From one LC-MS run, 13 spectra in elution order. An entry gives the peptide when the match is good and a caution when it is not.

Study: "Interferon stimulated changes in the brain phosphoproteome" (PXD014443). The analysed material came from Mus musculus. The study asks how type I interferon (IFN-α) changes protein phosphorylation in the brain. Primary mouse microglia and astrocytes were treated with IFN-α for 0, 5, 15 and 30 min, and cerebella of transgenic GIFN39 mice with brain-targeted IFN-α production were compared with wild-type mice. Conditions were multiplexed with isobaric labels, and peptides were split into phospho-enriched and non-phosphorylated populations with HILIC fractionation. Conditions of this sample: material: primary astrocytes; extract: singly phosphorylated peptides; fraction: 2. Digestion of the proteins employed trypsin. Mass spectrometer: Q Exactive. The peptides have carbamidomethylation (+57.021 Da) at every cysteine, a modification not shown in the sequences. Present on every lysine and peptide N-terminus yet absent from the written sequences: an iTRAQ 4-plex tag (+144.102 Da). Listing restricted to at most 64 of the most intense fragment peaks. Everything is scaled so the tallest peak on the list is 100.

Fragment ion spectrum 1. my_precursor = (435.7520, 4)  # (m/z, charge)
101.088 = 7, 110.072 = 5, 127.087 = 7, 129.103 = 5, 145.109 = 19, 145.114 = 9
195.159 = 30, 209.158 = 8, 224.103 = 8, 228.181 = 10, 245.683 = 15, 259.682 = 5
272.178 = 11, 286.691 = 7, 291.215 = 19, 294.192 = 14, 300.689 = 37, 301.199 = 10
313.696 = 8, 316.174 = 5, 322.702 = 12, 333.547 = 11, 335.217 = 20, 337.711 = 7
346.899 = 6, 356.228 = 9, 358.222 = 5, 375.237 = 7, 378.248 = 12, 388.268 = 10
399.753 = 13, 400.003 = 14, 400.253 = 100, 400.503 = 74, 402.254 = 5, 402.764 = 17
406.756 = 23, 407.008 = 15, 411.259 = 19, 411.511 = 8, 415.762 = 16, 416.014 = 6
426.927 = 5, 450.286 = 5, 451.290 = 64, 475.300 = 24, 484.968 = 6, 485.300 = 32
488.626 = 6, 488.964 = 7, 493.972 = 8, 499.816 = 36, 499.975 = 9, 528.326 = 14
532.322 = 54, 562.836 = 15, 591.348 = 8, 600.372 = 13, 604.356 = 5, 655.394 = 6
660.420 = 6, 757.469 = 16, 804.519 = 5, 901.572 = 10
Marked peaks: 291.215 (y(1)); 378.248 (y(2)); 475.300 (y(3)); 532.322 (y(4)); 804.519 (y(5)); 402.764 (y(5)^2); 901.572 (y(6)); 451.290 (y(6)^2); 301.199 (y(6)^3); 499.816 (y(7)^2); 333.547 (y(7)^3); 528.326 (y(8)^2); 209.158 (b(1)^2); 259.682 (b(2)^2); 562.836 (y(9)-H3PO4^2); 294.192 (b(3)-H3PO4^2); 322.702 (b(4)-H3PO4^2); 411.259 (parent-H3PO4^4); 145.109 (intact tag); 411.511 (parent-H3PO4^4 M+1)
Candidate sequences:
* KTS[Phospho]GPPKGPSK, probability 0.95
PTMs: phosphorylation on S3; Explained intensity: 38%; Bond coverage: 10 of 10; Organism: Mus musculus; Order not fixed by the main ion series: none

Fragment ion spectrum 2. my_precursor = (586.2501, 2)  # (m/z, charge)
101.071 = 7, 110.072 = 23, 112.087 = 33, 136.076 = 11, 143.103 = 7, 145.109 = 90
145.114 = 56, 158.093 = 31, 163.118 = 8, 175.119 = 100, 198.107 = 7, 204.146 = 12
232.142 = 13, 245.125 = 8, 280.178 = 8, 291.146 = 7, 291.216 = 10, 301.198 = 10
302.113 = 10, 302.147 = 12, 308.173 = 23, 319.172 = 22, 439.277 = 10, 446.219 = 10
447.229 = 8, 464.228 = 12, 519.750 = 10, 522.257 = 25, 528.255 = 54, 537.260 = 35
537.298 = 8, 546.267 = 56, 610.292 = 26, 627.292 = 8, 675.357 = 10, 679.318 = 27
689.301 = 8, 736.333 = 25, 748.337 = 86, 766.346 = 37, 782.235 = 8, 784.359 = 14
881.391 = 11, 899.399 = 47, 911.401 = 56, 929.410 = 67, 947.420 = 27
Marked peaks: 175.119 (y(1)); 319.172 (y(3)); 447.229 (y(4)); 610.292 (y(5)); 308.173 (b(1)); 158.093 (y(1)-NH3); 245.125 (y(2)-NH3); 302.147 (y(3)-NH3); 679.318 (y(6)-H3PO4); 766.346 (y(7)-H3PO4); 464.228 (b(3)-H3PO4); 627.292 (b(4)-H3PO4); 899.399 (b(7)-H3PO4); 280.178 (a(1)); 537.260 (parent-H3PO4^2); 101.071 (imm. Q); 112.087 (imm. R-NH3); 136.076 (imm. Y); 145.109 (intact tag)
Candidate sequences:
* YSS[Phospho]YQGSR, probability 0.95
PTMs: phosphorylation on S3; Explained intensity: 46%; Bond coverage: 5 of 7; Organism: Mus musculus; Order not fixed by the main ion series: S2-S3, G6-S7

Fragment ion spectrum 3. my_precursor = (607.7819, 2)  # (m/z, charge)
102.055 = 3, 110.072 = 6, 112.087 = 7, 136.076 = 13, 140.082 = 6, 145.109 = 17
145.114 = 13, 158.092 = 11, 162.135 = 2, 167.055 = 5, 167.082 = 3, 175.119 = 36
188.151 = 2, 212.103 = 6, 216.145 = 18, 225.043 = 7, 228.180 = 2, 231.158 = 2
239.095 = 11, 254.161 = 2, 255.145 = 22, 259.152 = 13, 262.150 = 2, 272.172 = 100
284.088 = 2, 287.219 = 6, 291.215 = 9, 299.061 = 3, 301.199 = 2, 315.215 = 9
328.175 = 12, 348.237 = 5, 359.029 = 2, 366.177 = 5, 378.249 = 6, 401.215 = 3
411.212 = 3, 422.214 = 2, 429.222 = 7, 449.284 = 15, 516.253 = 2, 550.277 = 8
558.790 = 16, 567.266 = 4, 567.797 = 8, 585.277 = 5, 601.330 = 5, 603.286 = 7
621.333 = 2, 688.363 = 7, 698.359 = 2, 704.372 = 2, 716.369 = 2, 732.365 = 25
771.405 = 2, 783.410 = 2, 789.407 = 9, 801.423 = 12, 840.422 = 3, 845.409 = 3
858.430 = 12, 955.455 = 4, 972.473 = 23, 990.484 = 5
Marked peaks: 175.119 (y(1)); 272.172 (y(2)); 401.215 (y(3)); 601.330 (y(5)); 688.363 (y(6)); 789.407 (y(7)); 259.152 (b(1)); 158.092 (y(1)-NH3); 254.161 (y(2)-H2O); 255.145 (y(2)-NH3); 771.405 (y(7)-H2O); 858.430 (y(8)-H3PO4); 328.175 (b(2)-H3PO4); 429.222 (b(3)-H3PO4); 516.253 (b(4)-H3PO4); 603.286 (b(5)-H3PO4); 716.369 (b(6)-H3PO4); 845.409 (b(7)-H3PO4); 231.158 (a(1)); 558.790 (parent-H3PO4^2); 102.055 (imm. E); 112.087 (imm. R-NH3); 145.109 (intact tag)
Candidate sequences:
* NS[Phospho]TSSIEPR, probability 0.98
PTMs: phosphorylation on S2; Explained intensity: 52%; Bond coverage: 7 of 8; Order not fixed by the main ion series: S5-I6

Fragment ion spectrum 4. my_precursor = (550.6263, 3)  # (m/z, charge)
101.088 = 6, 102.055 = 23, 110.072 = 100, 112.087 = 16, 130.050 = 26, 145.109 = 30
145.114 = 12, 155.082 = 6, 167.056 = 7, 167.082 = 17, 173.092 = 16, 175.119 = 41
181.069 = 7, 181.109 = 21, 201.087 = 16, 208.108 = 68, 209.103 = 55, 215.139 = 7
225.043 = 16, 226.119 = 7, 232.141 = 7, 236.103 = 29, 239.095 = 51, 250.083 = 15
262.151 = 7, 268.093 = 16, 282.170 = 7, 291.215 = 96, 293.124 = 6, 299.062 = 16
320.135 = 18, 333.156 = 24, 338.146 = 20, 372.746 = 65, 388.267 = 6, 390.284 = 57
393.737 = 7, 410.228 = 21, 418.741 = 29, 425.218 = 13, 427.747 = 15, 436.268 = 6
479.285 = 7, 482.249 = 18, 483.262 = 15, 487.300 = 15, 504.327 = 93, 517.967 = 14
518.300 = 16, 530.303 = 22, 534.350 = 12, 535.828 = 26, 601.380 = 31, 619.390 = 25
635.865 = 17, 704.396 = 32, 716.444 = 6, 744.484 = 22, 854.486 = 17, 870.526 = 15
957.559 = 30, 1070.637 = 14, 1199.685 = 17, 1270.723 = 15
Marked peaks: 175.119 (y(1)); 262.151 (y(2)); 534.350 (y(3)); 744.484 (y(5)); 372.746 (y(5)^2); 282.170 (b(1)); 482.249 (b(3)); 870.526 (y(7)-H3PO4); 957.559 (y(8)-H3PO4); 479.285 (y(8)-H3PO4^2); 1070.637 (y(9)-H3PO4); 535.828 (y(9)-H3PO4^2); 1199.685 (y(10)-H3PO4); 1270.723 (y(11)-H3PO4); 635.865 (y(11)-H3PO4^2); 517.967 (parent-H3PO4^3); 102.055 (imm. E); 110.072 (imm. H); 112.087 (imm. R-NH3); 145.109 (intact tag); 518.300 (parent-H3PO4^3 M+1)
Candidate sequences:
* HAELSGS[Phospho]PLKSR, probability 0.95
PTMs: phosphorylation on S7; Explained intensity: 34%; Bond coverage: 6 of 11; Organism: Mus musculus; Order not fixed by the main ion series: A2-E3, L4-S7, P8-L9

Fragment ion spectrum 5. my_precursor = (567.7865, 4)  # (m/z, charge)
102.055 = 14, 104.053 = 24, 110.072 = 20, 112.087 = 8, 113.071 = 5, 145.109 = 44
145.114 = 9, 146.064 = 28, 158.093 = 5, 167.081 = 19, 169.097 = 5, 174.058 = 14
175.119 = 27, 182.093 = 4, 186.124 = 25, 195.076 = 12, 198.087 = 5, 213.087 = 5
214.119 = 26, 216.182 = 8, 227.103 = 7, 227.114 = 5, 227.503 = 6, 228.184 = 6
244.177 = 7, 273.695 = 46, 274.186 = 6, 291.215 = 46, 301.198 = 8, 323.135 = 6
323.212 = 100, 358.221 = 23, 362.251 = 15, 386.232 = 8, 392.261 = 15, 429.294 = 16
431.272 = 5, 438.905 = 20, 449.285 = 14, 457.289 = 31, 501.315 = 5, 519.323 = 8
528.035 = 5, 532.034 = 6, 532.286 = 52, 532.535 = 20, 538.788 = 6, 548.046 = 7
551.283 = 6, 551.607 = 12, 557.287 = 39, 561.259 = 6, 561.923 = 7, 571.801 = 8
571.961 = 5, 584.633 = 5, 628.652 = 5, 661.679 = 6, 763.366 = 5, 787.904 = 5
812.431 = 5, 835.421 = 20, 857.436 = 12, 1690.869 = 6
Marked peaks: 291.215 (y(1)); 392.261 (y(2)); 323.212 (y(4)^2); 244.177 (b(1)); 358.221 (b(2)); 457.289 (b(3)); 812.431 (b(6)); 274.186 (y(1)-NH3); 857.436 (y(14)-H3PO4^2); 763.366 (b(13)-H3PO4^2); 216.182 (a(1)); 429.294 (a(3)); 102.055 (imm. E); 112.087 (imm. R-NH3); 145.109 (intact tag)
Candidate sequences:
* VNVPEESRNGETS[Phospho]PRTK, probability 0.80
* VNVPEES[Phospho]RNGETSPRTK, probability 0.05
Organism: Mus musculus

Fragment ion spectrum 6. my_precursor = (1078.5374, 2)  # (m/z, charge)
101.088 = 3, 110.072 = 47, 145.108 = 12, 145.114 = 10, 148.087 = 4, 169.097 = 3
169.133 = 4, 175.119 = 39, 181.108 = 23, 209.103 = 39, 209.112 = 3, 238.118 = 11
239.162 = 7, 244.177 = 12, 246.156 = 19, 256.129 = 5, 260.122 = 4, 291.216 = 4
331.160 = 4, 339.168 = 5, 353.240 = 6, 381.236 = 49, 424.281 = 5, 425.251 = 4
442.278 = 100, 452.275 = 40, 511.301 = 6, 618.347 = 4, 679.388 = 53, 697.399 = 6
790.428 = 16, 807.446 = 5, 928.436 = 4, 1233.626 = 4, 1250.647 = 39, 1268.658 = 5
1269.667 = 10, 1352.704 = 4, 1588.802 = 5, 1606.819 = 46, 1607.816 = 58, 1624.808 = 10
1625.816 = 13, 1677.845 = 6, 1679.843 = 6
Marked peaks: 175.119 (y(1)); 246.156 (y(2)); 442.278 (y(4)); 244.177 (b(1)); 381.236 (b(2)); 452.275 (b(3)); 425.251 (y(4)-NH3); 511.301 (y(5)-H3PO4); 679.388 (y(7)-H3PO4); 807.446 (y(8)-H3PO4); 1250.647 (y(13)-H3PO4); 1606.819 (y(17)-H3PO4); 1677.845 (y(18)-H3PO4); 618.347 (b(5)-H2O); 790.428 (b(7)-H2O); 1233.626 (b(12)-H2O); 353.240 (a(2)); 424.281 (a(3)); 169.097 (int. AP); 181.108 (int. HA-CO); 209.103 (int. HA); 238.118 (int. APS-H2O); 256.129 (int. APS); 260.122 (int. SAT); 110.072 (imm. H); 145.108 (intact tag); 1607.816 (y(17)-H3PO4 M+1)
Candidate sequences:
* VHAPSATPSTSAQPAS[Phospho]PVAR, probability 0.85
* VHAPSAT[Phospho]PSTSAQPASPVAR, probability 0.05
* VHAPS[Phospho]ATPSTSAQPASPVAR, probability 0.05
PTMs: phosphorylation on S16; Explained intensity: 86%; Bond coverage: 6 of 19; Organism: Mus musculus; Order not fixed by the main ion series: P4-S16, P17-V18

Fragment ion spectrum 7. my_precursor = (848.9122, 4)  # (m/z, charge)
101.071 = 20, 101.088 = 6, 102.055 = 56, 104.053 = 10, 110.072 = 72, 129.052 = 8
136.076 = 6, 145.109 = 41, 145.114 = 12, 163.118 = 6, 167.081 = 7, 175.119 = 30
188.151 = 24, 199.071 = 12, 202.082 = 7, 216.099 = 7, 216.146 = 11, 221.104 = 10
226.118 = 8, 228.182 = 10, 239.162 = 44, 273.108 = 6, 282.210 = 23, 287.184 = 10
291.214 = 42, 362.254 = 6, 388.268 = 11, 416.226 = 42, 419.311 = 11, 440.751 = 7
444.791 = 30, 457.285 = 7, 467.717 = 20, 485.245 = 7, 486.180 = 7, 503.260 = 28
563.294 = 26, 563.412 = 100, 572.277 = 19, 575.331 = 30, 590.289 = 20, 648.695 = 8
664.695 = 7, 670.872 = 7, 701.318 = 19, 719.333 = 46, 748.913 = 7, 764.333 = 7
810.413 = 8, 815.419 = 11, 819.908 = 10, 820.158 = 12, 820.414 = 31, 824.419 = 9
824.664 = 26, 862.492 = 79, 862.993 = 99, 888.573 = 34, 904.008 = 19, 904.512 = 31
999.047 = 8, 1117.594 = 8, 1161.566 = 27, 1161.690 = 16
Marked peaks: 291.214 (y(1)); 563.412 (y(2)); 282.210 (y(2)^2); 888.573 (y(5)); 444.791 (y(5)^2); 1161.690 (y(7)); 862.492 (y(12)^2); 575.331 (y(12)^3); 216.146 (b(1)); 287.184 (b(2)); 416.226 (b(3)); 503.260 (b(4)); 590.289 (b(5)); 719.333 (b(6)); 904.008 (y(13)-H3PO4^2); 485.245 (b(4)-H2O); 572.277 (b(5)-H2O); 701.318 (b(6)-H2O); 188.151 (a(1)); 824.419 (parent-H3PO4^4); 202.082 (int. SN); 216.099 (int. SQ); 563.294 (int. PPRPD); 101.071 (imm. Q); 102.055 (imm. E); 110.072 (imm. H); 145.109 (intact tag); 824.664 (parent-H3PO4^4 M+1); 862.993 (y(12)^2 M+1); 904.512 (y(13)-H3PO4^2 M+1)
Candidate sequences:
* AAESSEESQSNSHT[Phospho]PPRPDCLPLDKK, probability 0.75
* AAESSEES[Phospho]QSNSHTPPRPDCLPLDKK, probability 0.05

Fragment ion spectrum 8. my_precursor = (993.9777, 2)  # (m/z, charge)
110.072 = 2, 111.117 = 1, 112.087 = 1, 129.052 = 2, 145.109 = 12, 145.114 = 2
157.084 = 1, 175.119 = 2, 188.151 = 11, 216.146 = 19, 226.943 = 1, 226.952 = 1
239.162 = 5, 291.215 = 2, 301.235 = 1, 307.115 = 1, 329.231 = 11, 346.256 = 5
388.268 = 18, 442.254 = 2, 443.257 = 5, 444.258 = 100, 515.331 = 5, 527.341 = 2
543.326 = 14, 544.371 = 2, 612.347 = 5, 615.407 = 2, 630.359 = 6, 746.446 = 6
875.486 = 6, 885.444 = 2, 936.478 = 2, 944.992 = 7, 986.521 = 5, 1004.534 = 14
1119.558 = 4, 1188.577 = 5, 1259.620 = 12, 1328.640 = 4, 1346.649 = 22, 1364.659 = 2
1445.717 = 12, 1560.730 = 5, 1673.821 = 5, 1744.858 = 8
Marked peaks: 291.215 (y(1)); 388.268 (y(2)); 544.371 (y(3)); 615.407 (y(4)); 746.446 (y(5)); 875.486 (y(6)); 1004.534 (y(7)); 1119.558 (y(8)); 216.146 (b(1)); 329.231 (b(2)); 444.258 (b(3)); 543.326 (b(4)); 630.359 (b(5)); 527.341 (y(3)-NH3); 986.521 (y(7)-H2O); 1188.577 (y(9)-H3PO4); 1259.620 (y(10)-H3PO4); 1346.649 (y(11)-H3PO4); 1445.717 (y(12)-H3PO4); 1673.821 (y(14)-H3PO4); 612.347 (b(5)-H2O); 885.444 (b(8)-H3PO4); 188.151 (a(1)); 301.235 (a(2)); 515.331 (a(4)); 944.992 (parent-H3PO4^2); 112.087 (imm. R-NH3); 145.109 (intact tag)
Candidate sequences:
* ALDVSAS[Phospho]DEEMARPK, probability 0.99
PTMs: phosphorylation on S7; Explained intensity: 86%; Bond coverage: 13 of 14; Organism: Mus musculus; Order not fixed by the main ion series: A6-S7

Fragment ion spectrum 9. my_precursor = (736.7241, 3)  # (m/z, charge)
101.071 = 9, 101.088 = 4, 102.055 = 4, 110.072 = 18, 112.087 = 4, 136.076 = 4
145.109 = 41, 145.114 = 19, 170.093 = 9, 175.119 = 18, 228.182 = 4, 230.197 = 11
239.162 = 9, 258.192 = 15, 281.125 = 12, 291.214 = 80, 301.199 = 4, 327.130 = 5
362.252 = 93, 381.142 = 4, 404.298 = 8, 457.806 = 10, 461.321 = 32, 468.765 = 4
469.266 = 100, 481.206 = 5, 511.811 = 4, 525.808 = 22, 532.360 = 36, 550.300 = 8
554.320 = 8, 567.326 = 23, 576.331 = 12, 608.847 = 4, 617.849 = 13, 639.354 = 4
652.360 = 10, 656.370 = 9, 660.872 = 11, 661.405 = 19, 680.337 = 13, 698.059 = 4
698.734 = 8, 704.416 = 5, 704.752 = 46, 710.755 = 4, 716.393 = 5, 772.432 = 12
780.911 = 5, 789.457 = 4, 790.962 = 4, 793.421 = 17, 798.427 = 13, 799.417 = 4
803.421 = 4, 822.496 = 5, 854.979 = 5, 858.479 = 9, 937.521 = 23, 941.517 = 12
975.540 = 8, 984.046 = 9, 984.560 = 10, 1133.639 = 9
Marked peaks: 291.214 (y(1)); 362.252 (y(2)); 461.321 (y(3)); 532.360 (y(4)); 661.405 (y(5)); 789.457 (y(6)); 258.192 (b(1)); 550.300 (b(3)); 822.496 (b(4)); 937.521 (b(5)); 469.266 (b(5)^2); 525.808 (b(6)^2); 772.432 (y(6)-NH3); 858.479 (y(7)-H2O); 1133.639 (b(7)-H3PO4); 567.326 (b(7)-H3PO4^2); 617.849 (b(8)-H3PO4^2); 230.197 (a(1)); 680.337 (int. YEKD); 101.071 (imm. Q); 102.055 (imm. E); 136.076 (imm. Y); 145.109 (intact tag)
Candidate sequences:
* LYEKDLT[Phospho]TSQEAVAK, probability 0.70
* LYEKDLTT[Phospho]SQEAVAK, probability 0.15
* LYEKDLTTS[Phospho]QEAVAK, probability 0.10
Organism: Mus musculus

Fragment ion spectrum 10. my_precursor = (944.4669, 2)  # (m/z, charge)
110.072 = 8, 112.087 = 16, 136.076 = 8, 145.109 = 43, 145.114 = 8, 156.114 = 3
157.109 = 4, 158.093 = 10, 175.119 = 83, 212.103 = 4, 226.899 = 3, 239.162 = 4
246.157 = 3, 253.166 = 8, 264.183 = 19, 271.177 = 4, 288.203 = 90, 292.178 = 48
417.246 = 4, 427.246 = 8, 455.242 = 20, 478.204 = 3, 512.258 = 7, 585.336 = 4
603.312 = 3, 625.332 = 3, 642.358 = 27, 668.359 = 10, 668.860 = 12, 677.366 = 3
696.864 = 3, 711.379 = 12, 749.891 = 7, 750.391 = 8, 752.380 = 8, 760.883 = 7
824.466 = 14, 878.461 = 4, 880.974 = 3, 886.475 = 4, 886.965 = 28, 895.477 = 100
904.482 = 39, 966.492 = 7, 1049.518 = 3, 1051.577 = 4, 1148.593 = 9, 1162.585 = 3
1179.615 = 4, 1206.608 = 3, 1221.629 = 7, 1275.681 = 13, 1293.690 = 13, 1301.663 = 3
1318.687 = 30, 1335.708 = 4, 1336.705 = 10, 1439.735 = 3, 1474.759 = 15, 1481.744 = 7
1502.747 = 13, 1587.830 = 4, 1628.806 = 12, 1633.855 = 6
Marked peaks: 175.119 (y(1)); 288.203 (y(2)); 417.246 (y(3)); 585.336 (y(5)); 642.358 (y(6)); 292.178 (b(1)); 455.242 (b(2)); 966.492 (b(7)); 157.109 (y(1)-H2O); 158.093 (y(1)-NH3); 271.177 (y(2)-NH3); 625.332 (y(6)-NH3); 711.379 (y(7)-H3PO4); 824.466 (y(8)-H3PO4); 1335.708 (y(13)-H3PO4); 668.359 (y(13)-H3PO4^2); 749.891 (y(14)-H3PO4^2); 1148.593 (b(9)-H3PO4); 603.312 (b(10)-H3PO4^2); 1502.747 (b(13)-H3PO4); 264.183 (a(1)); 427.246 (a(2)); 895.477 (parent-H3PO4^2); 212.103 (int. PN); 512.258 (int. PNSGR); 112.087 (imm. R-NH3); 136.076 (imm. Y); 145.109 (intact tag); 668.860 (y(13)-H3PO4^2 M+1); 750.391 (y(14)-H3PO4^2 M+1)
Candidate sequences:
* FYPNSGRLS[Phospho]GPAELR, probability 0.99
PTMs: phosphorylation on S9; Explained intensity: 69%; Bond coverage: 8 of 14; Organism: Mus musculus; Order not fixed by the main ion series: P3-R7, L8-S9, P11-A12

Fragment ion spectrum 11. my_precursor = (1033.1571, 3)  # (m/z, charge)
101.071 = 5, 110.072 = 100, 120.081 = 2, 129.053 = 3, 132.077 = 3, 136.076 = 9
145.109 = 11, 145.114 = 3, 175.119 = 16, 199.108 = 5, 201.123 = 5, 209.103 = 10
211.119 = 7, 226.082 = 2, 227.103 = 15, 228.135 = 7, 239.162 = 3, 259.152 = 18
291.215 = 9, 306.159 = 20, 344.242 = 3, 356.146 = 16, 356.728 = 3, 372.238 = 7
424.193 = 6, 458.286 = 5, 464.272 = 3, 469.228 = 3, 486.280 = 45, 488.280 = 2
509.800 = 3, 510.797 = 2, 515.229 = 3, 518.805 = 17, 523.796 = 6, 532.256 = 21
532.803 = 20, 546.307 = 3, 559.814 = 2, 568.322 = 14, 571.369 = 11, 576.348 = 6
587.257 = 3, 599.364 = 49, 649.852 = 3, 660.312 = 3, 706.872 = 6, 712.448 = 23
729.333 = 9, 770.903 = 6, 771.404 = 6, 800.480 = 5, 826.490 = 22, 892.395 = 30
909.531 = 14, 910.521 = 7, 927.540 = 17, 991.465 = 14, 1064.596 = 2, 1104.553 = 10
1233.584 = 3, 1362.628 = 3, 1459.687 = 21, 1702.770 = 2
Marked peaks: 175.119 (y(1)); 306.159 (y(2)); 532.256 (y(4)); 660.312 (y(5)); 259.152 (b(1)); 372.238 (b(2)); 486.280 (b(3)); 599.364 (b(4)); 712.448 (b(5)); 826.490 (b(6)); 927.540 (b(7)); 1064.596 (b(8)); 532.803 (b(8)^2); 568.322 (b(9)^2); 649.852 (b(10)^2); 706.872 (b(11)^2); 770.903 (b(12)^2); 515.229 (y(4)-NH3); 729.333 (y(6)-H3PO4); 892.395 (y(7)-H3PO4); 991.465 (y(8)-H3PO4); 1104.553 (y(9)-H3PO4); 1233.584 (y(10)-H3PO4); 1362.628 (y(11)-H3PO4); 1459.687 (y(12)-H3PO4); 909.531 (b(7)-H2O); 910.521 (b(7)-NH3); 523.796 (b(8)-H2O^2); 559.814 (b(9)-NH3^2); 344.242 (a(2)); 458.286 (a(3)); 571.369 (a(4)); 199.108 (int. PE-CO); 209.103 (int. HA); 227.103 (int. PE); 228.135 (int. LN); 356.146 (int. PEE); 424.193 (int. NTHA); 469.228 (int. PEEL); 101.071 (imm. Q); 110.072 (imm. H); 136.076 (imm. Y); 145.109 (intact tag); 771.404 (b(12)^2 M+1)
Candidate sequences:
* NLNIINTHAYNQPEELVYS[Phospho]QPEMR, probability 0.99
PTMs: phosphorylation on S19; Explained intensity: 88%; Bond coverage: 16 of 23; Order not fixed by the main ion series: P13-S19, P21-E22

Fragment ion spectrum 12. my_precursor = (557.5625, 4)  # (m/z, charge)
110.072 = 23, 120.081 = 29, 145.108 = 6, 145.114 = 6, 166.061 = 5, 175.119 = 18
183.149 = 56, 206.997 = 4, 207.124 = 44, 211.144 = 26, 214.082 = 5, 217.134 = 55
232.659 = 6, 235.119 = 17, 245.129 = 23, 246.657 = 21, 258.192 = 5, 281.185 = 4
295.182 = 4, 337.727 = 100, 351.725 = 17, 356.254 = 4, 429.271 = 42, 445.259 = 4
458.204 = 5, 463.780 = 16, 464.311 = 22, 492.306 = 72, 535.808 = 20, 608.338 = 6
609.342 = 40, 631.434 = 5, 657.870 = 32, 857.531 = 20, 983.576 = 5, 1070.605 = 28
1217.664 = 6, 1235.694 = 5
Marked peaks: 175.119 (y(1)); 631.434 (y(4)); 857.531 (y(6)); 429.271 (y(6)^2); 258.192 (b(1)); 492.306 (b(3)); 246.657 (b(3)^2); 295.182 (b(4)^2); 351.725 (b(5)^2); 463.780 (y(7)-H3PO4^2); 983.576 (y(8)-H3PO4); 1070.605 (y(9)-H3PO4); 535.808 (y(9)-H3PO4^2); 1217.664 (y(10)-H3PO4); 609.342 (y(10)-H3PO4^2); 657.870 (y(11)-H3PO4^2); 464.311 (a(3)); 183.149 (int. PI-CO); 207.124 (int. PH-CO); 211.144 (int. PI); 217.134 (int. PF-CO); 235.119 (int. PH); 245.129 (int. PF); 445.259 (int. PHPI); 110.072 (imm. H); 120.081 (imm. F); 145.108 (intact tag)
Candidate sequences:
* LPHPILPFSGS[Phospho]PEALKR, probability 0.98
PTMs: phosphorylation on S11; Explained intensity: 81%; Bond coverage: 7 of 16; Organism: Mus musculus; Order not fixed by the main ion series: P2-H3, L6-S11, P12-E13, A14-K16

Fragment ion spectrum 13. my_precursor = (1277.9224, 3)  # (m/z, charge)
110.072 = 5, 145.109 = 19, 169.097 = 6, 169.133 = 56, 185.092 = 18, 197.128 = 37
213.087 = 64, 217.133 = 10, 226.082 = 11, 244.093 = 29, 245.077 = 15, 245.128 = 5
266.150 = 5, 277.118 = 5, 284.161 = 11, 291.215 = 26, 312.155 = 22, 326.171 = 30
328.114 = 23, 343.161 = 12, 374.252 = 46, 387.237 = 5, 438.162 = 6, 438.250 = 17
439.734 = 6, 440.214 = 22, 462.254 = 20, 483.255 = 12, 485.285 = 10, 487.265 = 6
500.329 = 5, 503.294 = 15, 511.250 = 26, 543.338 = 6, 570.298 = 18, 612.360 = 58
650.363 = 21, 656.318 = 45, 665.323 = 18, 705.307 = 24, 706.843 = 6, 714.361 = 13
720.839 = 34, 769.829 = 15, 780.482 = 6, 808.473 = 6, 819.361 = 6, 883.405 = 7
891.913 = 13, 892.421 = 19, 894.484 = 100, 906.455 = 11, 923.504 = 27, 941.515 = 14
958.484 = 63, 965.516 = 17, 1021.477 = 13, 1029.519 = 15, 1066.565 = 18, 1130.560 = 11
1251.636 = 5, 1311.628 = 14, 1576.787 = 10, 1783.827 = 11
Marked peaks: 291.215 (y(1)); 438.250 (y(2)); 714.361 (y(4)); 958.484 (y(6)); 1029.519 (y(7)); 1130.560 (y(8)); 387.237 (b(2)); 543.338 (b(3)); 906.455 (b(6)); 1021.477 (b(7)); 511.250 (b(7)^2); 705.307 (b(11)^2); 769.829 (b(12)^2); 819.361 (b(13)^2); 374.252 (y(2)-CH4SO); 503.294 (y(3)-CH4SO); 650.363 (y(4)-CH4SO); 894.484 (y(6)-CH4SO); 965.516 (y(7)-CH4SO); 1066.565 (y(8)-CH4SO); 612.360 (b(4)-H3PO4); 808.473 (b(6)-H3PO4); 923.504 (b(7)-H3PO4); 462.254 (b(7)-H3PO4^2); 570.298 (b(9)-H3PO4^2); 1311.628 (b(11)-H3PO4); 656.318 (b(11)-H3PO4^2); 720.839 (b(12)-H3PO4^2); 891.913 (b(15)-H3PO4^2); 312.155 (int. PVD); 326.171 (int. PVE); 328.114 (int. DPD); 343.161 (int. VQD); 440.214 (int. VQDP); 145.109 (intact tag); 892.421 (b(15)-H3PO4^2 M+1)
Candidate sequences:
* LERS[Phospho]PVDESGDEVQDPDVPVENATAPFFEM[Oxidation]K, probability 0.99
PTMs: phosphorylation on S4 and oxidation on M30; Explained intensity: 68%; Bond coverage: 13 of 30; Order not fixed by the main ion series: L1-E2, S4-V6, E8-D11, Q14-A23, P26-F27, F28-E29